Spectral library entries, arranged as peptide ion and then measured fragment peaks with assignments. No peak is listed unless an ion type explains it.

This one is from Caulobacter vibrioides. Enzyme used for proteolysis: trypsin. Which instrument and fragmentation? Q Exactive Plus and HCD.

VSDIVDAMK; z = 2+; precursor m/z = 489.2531
[
* 72.082   100% (imm V)
* 84.081   7% (imm K-NH3)
* 86.097   25% (imm L/I)
* 129.102   14% (y1-H2O)
* 130.086   3% (y1-NH3)
* 147.113   13% (y1)
* 159.077   2% (int. DA-CO)
* 159.113   20% (a2)
* 187.072   6% (int. DA)
* 187.108   9% (b2)
* 201.123   7% (int. DI-CO)
* 229.118   4% (int. DI)
* 278.154   7% (y2)
* 286.139   2% (int. VDA)
* 349.190   9% (y3)
* 464.216   7% (y4)
* 563.283   7% (y5)
* 676.358   3% (y6)
* 791.396   8% (y7)
* 878.434   15% (y8)
]
Assignment confidence: 0.99

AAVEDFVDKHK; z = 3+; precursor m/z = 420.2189
[
* 102.055   13% (imm E)
* 110.072   23% (imm H)
* 115.087   100% (a2)
* 120.081   28% (imm F)
* 129.102   49% (y1-H2O)
* 130.086   15% (y1-NH3)
* 143.081   51% (b2)
* 147.113   19% (y1)
* 266.161   18% (y2-H2O)
* 284.171   22% (y2)
* 344.145   14% (int. VED)
* 387.217   8% (y6²⁺)
* 412.265   10% (y3)
* 444.733   9% (y7²⁺)
* 500.248   19% (y8-H2O²⁺)
* 509.250   15% (y8²⁺)
* 527.293   15% (y4)
* 558.787   9% (y9²⁺)
* 609.332   15% (y5-NH3)
* 626.362   12% (y5)
* 773.431   10% (y6)
* 888.456   22% (y7)
* 1017.499   12% (y8)
]
Assignment confidence: 0.99

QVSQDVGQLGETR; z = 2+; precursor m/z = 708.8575
[
* 101.072   8% (a1)
* 175.119   15% (y1)
* 198.087   7% (int. SQ-H2O)
* 200.139   97% (a2)
* 210.124   20% (b2-H2O)
* 211.107   15% (b2-NH3)
* 216.097   19% (int. SQ)
* 228.134   25% (b2)
* 276.166   28% (y2)
* 297.154   15% (b3-H2O)
* 298.140   7% (b3-NH3)
* 315.166   5% (b3)
* 331.123   35% (int. SQD)
* 425.216   6% (b4-H2O)
* 462.230   27% (y4)
* 540.242   12% (b5-H2O)
* 541.225   18% (b5-NH3)
* 575.314   18% (y5)
* 699.852   70% (prec-H2O²⁺)
* 743.371   6% (y7-NH3)
* 760.394   92% (y7)
* 859.460   37% (y8)
* 974.489   44% (y9)
* 1102.547   13% (y10)
* 1189.584   100% (y11)
]
Assignment confidence: 0.99